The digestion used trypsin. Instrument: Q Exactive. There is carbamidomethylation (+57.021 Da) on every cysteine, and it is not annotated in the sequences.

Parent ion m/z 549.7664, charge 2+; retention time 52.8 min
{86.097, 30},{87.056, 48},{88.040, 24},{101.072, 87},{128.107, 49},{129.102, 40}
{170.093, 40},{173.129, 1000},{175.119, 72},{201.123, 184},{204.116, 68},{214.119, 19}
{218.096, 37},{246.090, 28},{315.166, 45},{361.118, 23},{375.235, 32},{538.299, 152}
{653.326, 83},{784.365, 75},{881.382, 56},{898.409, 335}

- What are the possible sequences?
  TVNMDYSLR, 99%

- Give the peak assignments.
  - 173.13: a(2)
- 898.41: y(7)
- 201.12: b(2)
- 538.30: y(4)
- 653.33: y(5)
- 784.37: y(6)
- 175.12: y(1)
- 881.38: y(7)-NH3
- 87.06: imm(N)
- 315.17: b(3)
- 218.10: NM-CO internal
- 375.24: y(3)
- 86.10: imm(L/I)
- 246.09: NM internal
- 88.04: imm(D)
- 361.12: NMD internal
- 214.12: VN internal

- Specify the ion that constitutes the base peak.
  The peak at m/z 173.129 is a(2): the first 2 residues (TV), charge 1+, minus CO.

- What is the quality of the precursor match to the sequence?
  By calculation the m/z is 549.7660, which means an error of +0.6 ppm.

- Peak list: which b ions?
  b2 and b3.